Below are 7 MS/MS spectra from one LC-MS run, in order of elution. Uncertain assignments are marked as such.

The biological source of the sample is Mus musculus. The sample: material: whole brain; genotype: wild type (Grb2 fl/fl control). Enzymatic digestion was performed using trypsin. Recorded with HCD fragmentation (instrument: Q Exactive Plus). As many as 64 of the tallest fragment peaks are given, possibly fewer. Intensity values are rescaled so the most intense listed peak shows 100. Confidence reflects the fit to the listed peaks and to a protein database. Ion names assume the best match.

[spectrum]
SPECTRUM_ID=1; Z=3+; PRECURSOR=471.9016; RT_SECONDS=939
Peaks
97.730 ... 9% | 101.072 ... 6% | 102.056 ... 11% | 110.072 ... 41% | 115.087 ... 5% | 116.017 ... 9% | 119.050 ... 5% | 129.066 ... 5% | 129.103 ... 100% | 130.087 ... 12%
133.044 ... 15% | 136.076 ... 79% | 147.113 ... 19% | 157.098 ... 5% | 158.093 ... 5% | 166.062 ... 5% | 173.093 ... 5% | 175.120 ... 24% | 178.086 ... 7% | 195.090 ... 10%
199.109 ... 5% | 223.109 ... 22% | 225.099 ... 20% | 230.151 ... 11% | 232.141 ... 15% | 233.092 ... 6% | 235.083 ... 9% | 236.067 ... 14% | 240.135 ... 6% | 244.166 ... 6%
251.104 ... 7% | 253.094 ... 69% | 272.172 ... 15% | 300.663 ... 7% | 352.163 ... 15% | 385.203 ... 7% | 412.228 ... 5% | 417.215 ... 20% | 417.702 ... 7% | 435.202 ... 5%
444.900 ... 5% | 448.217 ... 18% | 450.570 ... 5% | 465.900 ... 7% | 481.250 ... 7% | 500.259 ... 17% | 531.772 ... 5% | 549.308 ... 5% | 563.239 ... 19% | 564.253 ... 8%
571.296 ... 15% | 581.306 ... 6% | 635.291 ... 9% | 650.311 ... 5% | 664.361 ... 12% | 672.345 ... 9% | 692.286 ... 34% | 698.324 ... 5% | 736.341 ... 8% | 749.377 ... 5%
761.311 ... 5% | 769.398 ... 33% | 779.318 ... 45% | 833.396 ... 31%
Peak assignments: 175.120: y1, 232.141: y2, 417.215: y4, 564.253: y5, 635.291: y6, 736.341: y7, 833.396: y8, 481.250: y9^2+, 531.772: y10^2+, 253.094: b2, 352.163: b3, 581.306: b5, 158.093: y1-NH3, 500.259: y5-CH4SO, 571.296: y6-CH4SO, 672.345: y7-CH4SO, 769.398: y8-CH4SO, 235.083: b2-H2O, 435.202: b4-H2O, 225.099: a2, 450.570: parent-CH4SO^3+, 465.900: parent-H2O^3+, 101.072: Q immonium, 110.072: H immonium
Match: DHVTKPTAM(+15.99)GQGR (0.99)
Precursor mass error: -0.1 ppm | Neutral mass: 1412.683 Da | Order not fixed by the main ion series: D1-H2, G10-Q11

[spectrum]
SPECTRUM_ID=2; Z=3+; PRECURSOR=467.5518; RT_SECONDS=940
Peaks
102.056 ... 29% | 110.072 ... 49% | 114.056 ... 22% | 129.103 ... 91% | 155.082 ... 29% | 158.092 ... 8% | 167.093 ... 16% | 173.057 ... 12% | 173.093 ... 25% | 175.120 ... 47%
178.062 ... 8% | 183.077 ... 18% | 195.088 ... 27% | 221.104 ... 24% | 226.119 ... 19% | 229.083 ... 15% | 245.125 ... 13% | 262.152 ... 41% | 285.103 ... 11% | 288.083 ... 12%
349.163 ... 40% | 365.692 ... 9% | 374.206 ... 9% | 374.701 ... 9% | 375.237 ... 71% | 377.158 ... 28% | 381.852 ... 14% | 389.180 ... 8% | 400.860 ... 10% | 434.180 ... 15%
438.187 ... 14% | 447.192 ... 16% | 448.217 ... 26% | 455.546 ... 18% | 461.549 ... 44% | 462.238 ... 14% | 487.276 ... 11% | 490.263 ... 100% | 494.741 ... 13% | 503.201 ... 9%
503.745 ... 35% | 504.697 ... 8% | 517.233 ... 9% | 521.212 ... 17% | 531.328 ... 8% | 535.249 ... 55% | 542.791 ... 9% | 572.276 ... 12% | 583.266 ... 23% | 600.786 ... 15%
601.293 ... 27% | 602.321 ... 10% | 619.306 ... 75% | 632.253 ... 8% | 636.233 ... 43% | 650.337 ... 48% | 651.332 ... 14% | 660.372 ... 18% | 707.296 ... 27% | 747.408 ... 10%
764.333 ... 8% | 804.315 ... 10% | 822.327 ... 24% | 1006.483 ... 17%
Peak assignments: 175.120: y1, 262.152: y2, 375.237: y3, 490.263: y4, 619.306: y5, 747.408: y6, 374.206: y6^2+, 1006.483: y9, 503.745: y9^2+, 572.276: y10^2+, 381.852: y10^3+, 600.786: y11^2+, 400.860: y11^3+, 158.092: y1-NH3, 245.125: y2-NH3, 601.293: y5-H2O, 365.692: y6-NH3^2+, 494.741: y9-H2O^2+, 183.077: b2-H2O, 377.158: b4-H2O, 434.180: b5-H2O, 521.212: b6-H2O, 636.233: b7-H2O, 764.333: b8-H2O, 447.192: b9-H2O^2+, 102.056: a1, 173.093: a2, 461.549: parent-H2O^3+, 167.093: int. GH-CO, 195.088: int. GH, 110.072: H immonium
Match: EAGHGSDKEDISR (0.99)
Precursor mass error: +0.6 ppm | Neutral mass: 1399.634 Da | Order not fixed by the main ion series: E1-A2, G5-D7

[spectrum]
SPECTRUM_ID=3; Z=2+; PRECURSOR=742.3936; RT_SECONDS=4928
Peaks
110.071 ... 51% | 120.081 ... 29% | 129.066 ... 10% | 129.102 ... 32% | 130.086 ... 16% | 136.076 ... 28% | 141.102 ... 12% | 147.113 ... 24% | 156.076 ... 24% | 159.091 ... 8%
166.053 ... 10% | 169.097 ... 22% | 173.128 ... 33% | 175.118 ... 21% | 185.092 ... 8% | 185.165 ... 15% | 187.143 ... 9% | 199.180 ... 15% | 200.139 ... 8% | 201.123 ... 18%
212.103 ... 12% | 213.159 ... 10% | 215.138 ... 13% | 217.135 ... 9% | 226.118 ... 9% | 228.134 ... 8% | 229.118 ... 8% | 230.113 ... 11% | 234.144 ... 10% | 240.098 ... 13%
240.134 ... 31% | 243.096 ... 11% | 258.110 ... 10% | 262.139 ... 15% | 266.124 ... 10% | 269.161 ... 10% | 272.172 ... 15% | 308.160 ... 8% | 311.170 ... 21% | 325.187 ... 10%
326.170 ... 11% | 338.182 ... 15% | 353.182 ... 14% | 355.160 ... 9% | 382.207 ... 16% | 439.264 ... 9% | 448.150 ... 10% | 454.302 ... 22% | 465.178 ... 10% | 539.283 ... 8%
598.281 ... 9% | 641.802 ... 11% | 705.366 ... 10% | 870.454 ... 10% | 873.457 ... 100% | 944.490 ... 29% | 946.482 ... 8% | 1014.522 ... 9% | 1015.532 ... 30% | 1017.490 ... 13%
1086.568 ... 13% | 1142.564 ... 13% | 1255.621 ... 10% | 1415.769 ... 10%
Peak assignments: 175.118: y1, 705.366: y7, 873.457: y9, 944.490: y10, 1015.532: y11, 1086.568: y12, 229.118: b2, 326.170: b3, 539.283: b6, 308.160: b3-H2O, 201.123: a2, 226.118: int. PAG, 240.134: int. PAA, 311.170: int. PAAA, 382.207: int. PAAAA, 120.081: F immonium
Match: DLPAAAAPAGPASFAR isolated at M+1 (0.90)
Neutral mass: 1482.773 Da (M+1 peak) | Order not fixed by the main ion series: D1-L2, P8-A9, G10-A15

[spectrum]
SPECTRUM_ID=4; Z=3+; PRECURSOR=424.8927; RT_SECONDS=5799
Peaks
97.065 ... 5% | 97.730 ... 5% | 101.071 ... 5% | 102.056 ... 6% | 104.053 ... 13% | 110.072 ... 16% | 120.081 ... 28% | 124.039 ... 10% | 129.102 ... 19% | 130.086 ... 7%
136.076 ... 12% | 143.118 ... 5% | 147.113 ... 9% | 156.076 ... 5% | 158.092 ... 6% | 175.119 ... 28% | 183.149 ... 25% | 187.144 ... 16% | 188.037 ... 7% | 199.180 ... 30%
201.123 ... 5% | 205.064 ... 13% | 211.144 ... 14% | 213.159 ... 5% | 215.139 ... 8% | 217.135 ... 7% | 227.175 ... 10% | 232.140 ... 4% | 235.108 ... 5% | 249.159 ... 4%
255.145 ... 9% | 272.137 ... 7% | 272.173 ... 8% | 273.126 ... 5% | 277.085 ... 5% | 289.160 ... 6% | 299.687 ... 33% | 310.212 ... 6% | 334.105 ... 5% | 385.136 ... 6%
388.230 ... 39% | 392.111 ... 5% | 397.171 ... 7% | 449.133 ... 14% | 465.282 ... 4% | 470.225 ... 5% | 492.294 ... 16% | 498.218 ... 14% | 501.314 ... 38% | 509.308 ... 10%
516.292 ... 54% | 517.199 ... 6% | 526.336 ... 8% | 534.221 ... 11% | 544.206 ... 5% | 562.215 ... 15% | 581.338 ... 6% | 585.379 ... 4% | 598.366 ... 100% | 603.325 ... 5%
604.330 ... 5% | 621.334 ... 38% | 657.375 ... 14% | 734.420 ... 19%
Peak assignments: 175.119: y1, 289.160: y2, 388.230: y3, 501.314: y4, 598.366: y5, 299.687: y5^2+, 205.064: b2, 334.105: b3, 449.133: b4, 562.215: b5, 158.092: y1-NH3, 272.137: y2-NH3, 581.338: y5-NH3, 385.136: b4-CH4SO, 498.218: b5-CH4SO, 544.206: b5-H2O, 534.221: a5, 310.212: int. PLV, 392.111: int. M(+15.99)ED, 102.056: E immonium, 104.053: M immonium
Match: GM(+15.99)EDLIPLVNR (0.99)
Precursor mass error: +1.5 ppm | Neutral mass: 1271.656 Da | Order not fixed by the main ion series: G1-M2

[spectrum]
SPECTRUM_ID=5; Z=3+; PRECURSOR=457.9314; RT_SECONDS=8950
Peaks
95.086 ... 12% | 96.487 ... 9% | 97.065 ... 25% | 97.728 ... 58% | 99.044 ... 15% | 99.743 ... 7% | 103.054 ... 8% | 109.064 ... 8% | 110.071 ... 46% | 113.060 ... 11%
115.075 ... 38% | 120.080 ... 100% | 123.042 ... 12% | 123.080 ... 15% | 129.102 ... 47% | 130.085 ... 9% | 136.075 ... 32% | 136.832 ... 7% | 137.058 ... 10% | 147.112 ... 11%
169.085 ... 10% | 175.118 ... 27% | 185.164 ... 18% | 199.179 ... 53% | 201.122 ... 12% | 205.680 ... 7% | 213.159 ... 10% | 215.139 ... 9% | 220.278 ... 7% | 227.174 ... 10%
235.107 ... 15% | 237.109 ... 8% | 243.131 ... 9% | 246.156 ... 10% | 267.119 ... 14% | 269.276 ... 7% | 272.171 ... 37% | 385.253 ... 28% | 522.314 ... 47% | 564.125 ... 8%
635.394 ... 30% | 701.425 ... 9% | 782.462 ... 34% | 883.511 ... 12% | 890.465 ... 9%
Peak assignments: 175.118: y1, 272.171: y2, 385.253: y3, 522.314: y4, 635.394: y5, 782.462: y6, 883.511: y7, 227.174: b2, 199.179: a2, 110.071: H immonium, 120.080: F immonium
Match: LLDFTFLHLPR (0.99)
Precursor mass error: +1.0 ppm | Neutral mass: 1370.772 Da | Order not fixed by the main ion series: D3-F4

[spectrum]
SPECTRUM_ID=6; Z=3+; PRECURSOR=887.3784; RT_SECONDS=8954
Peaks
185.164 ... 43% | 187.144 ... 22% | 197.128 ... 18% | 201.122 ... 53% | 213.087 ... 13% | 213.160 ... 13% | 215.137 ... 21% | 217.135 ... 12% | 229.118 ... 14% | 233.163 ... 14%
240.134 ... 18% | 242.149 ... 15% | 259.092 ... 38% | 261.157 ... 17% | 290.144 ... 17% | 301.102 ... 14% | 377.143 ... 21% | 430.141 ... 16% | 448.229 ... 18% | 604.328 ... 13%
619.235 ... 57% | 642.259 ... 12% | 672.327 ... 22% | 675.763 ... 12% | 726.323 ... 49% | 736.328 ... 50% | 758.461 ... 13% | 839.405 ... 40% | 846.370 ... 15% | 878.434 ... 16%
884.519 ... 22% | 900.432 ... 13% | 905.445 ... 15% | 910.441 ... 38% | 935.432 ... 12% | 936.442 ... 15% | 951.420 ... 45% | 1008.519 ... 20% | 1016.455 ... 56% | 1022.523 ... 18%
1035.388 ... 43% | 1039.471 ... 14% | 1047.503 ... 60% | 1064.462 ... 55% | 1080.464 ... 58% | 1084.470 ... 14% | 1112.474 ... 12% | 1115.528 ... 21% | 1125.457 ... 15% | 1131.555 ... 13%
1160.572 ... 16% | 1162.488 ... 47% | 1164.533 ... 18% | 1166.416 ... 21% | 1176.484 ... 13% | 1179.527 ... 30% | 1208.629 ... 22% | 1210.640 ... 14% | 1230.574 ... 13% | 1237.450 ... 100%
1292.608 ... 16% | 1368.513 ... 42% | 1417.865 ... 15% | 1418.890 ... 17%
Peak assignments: 290.144: y2, 736.328: y6, 951.420: y8, 1080.464: y9, 1179.527: y10, 1292.608: y11, 642.259: b5, 1035.388: b8, 1166.416: b9, 1237.450: b10, 619.235: b10^2+, 1368.513: b11, 672.327: y6-CH4SO, 846.370: y7-H2O, 1016.455: y9-CH4SO, 1115.528: y10-CH4SO, 1162.488: y10-NH3, 675.763: b11-H2O^2+, 215.137: a2
Match: ELHDM(+15.99)FMDMAMLVESQGEM(+15.99)IDR (0.80); alternatively ELHDMFM(+15.99)DMAMLVESQGEM(+15.99)IDR (0.10)
Neutral mass: 2659.113 Da

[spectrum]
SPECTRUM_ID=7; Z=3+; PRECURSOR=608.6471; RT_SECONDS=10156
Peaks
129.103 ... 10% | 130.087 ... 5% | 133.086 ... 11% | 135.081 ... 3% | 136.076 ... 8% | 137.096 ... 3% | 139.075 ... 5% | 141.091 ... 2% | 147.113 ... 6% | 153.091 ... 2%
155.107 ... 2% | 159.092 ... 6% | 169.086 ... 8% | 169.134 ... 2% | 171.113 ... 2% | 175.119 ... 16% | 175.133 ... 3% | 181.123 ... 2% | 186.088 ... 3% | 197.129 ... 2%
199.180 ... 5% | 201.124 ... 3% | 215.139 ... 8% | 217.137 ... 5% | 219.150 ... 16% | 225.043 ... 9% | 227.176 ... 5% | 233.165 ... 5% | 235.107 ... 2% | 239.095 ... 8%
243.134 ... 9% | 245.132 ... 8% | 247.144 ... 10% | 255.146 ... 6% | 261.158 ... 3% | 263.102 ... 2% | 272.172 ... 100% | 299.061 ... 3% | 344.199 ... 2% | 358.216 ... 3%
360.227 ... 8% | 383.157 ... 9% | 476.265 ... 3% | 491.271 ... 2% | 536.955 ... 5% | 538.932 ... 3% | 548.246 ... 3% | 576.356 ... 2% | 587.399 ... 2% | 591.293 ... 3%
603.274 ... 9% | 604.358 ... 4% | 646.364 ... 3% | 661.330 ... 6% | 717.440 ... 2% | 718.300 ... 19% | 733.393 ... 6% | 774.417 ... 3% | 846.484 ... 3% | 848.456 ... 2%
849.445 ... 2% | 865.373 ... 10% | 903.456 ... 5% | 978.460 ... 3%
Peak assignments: 175.119: y1, 272.172: y2, 603.274: y5, 718.300: y6, 865.373: y7, 978.460: y8, 247.144: b2, 360.227: b3, 491.271: b4, 604.358: b5, 717.440: b6, 846.484: b7, 255.146: y2-NH3, 219.150: a2, 576.356: a5, 199.180: int. LL-CO, 215.139: int. LE-CO, 217.137: int. LM-CO, 227.176: int. LL, 233.165: int. LF-CO, 235.107: int. FD-CO, 243.134: int. LE, 245.132: int. LM, 261.158: int. LF, 263.102: int. FD, 344.199: int. VLM, 358.216: int. LML
Match: FVLMLLELFDSEDPR (0.99)
Precursor mass error: +1.1 ppm | Neutral mass: 1822.919 Da | Order not fixed by the main ion series: F1-V2, S11-D13